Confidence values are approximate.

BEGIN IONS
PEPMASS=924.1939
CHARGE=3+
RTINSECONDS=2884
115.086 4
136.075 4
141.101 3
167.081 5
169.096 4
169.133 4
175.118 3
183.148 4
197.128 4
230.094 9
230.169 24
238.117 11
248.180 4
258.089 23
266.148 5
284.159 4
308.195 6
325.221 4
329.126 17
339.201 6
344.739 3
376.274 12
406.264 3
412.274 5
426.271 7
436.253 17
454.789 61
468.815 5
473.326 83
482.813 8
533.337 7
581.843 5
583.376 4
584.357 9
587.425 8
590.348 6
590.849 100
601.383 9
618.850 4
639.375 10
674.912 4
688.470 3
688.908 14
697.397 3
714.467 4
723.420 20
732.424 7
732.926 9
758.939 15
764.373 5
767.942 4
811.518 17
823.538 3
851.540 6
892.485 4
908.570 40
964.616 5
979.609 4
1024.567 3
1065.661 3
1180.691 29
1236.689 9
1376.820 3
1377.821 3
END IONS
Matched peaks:
376.274 → y_1 +K[TMT6plex]
473.326 → y_2 +P
601.383 → y_3 +Q
714.467 → y_4 +L
811.518 → y_5 +P
406.264 → y_5++
908.570 → y_6 +P
454.789 → y_6++
979.609 → y_7 +A
1236.689 → y_9 +PC[Carbamidomethyl]
618.850 → y_9++
587.425 → b_1 +[TMT6plex]-K[TMT6plex]
688.470 → b_2 +T
344.739 → b_2++
851.540 → b_3 +Y
426.271 → b_3++
964.616 → b_4 +I
482.813 → b_4++
1065.661 → b_5 +T
533.337 → b_5++
1180.691 → b_6 +D
590.849 → b_6++
639.375 → b_7++ +P
1376.820 → b_8 +V
688.908 → b_8++
732.424 → b_9++ +S
767.942 → b_10++ +A
583.376 → y_3-H2O
584.357 → y_3-NH3
581.843 → b_6-H2O++
723.420 → b_9-H2O++
758.939 → b_10-H2O++
823.538 → a_3
141.101 → internal-AP-CO
169.096 → internal-AP
169.133 → internal-PV-CO
197.128 → internal-PV
230.094 → internal-PC[Carbamidomethyl]-CO
258.089 → internal-PC[Carbamidomethyl]
266.148 → internal-APP
284.159 → internal-PVS
308.195 → internal-PPL
329.126 → internal-APC[Carbamidomethyl]
339.201 → internal-PLQ
436.253 → internal-PPLQ
136.075 → immonium Y
230.169 → intact tag
732.926 → b_9++ isotope
1377.821 → b_8 isotope
Match: [TMT6plex]-K[TMT6plex]TYITDPVSAPC[Carbamidomethyl]APPLQPK[TMT6plex]
Match probability: 0.99
Calculated mass: 2769.5708 Da; Precursor mass error: -3.9 ppm; Share of listed intensity explained: 91%; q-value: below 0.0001; Protein match: Lipoma-preferred partner homolog (Lpp, Q8BFW7); Taxon: Mus musculus; Observed mass: 2769.560 Da; Residues whose order the peaks leave open: P11-C12

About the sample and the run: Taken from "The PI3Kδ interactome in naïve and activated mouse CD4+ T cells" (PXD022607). The sample is from Mus musculus. Conditions of this sample: material: CD4+ T cell blasts; extract: streptavidin affinity purification; mixed: p110δ-AviTag vs control pull-down, unstimulated vs TCR-stimulated. The protease used was trypsin. Mass spectrometer Q Exactive Plus, fragmentation HCD.